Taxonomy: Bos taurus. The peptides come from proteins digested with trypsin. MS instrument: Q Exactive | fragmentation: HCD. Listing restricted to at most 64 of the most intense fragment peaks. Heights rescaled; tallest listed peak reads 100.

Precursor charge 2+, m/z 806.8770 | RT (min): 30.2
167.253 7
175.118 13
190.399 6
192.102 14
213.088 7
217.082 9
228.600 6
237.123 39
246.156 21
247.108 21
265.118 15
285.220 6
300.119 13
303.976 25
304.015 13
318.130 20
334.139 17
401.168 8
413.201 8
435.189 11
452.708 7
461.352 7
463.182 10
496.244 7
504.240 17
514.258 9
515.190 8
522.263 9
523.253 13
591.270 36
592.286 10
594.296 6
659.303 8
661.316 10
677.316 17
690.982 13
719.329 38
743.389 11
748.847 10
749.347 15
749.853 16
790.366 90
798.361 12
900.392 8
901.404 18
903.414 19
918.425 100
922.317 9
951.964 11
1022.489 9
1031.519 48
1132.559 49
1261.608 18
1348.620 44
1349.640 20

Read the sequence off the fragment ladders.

For precursor m/z 806.8770 and charge 2+: neutral mass 1611.739 Da.

Here is the y series, read from the C-terminus and starting from water plus a proton (19.018):
y1 175.118: +156.100 = R
y2 246.156: +71.038 = A
y4 504.240: +258.084 = perhaps E + E
y5 591.270: +87.030 = S
y6 719.329: +128.059 = Q
y7 790.366: +71.037 = A
y8 918.425: +128.059 = Q
y9 1031.519: +113.094 = L/I
y10 1132.559: +101.040 = T
y11 1261.608: +129.049 = E
y12 1348.620: +87.012 = S
From the end of the y ladder to the whole peptide (MH+): 264.13 = a mass that would fit T + Y

b fragments, read from the N-terminus, starting with one proton (1.007):
b2 265.118: +264.111 = a mass that would fit T + Y
b 1022.489: +757.371 = a gap, left open

These singly charged ions give only part of the sequence: [gap 264.111]SETLQAQS[gap 258.084]AR. I and L are not distinguished.

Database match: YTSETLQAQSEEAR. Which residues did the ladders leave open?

264.111 = YT (calculated 264.111)
258.084 = EE (calculated 258.085)
The whole peptide comes to 1611.738 Da, against 1611.739 measured.

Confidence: 99%
Annotated peaks:
y1: 175.118
y2: 246.156
y4: 504.240
y5: 591.270
y6: 719.329
y7: 790.366
y8: 918.425
y9: 1031.519
y10: 1132.559
y11: 1261.608
y12: 1348.620
b2: 265.118
b9: 1022.489
y8-NH3: 901.404
b2-H2O: 247.108
b3-H2O: 334.139
b4-H2O: 463.182
b6-H2O: 677.316
a2: 237.123
prec-NH3 2+: 798.361
SE internal: 217.082
TSE-H2O internal: 300.119
TSE internal: 318.130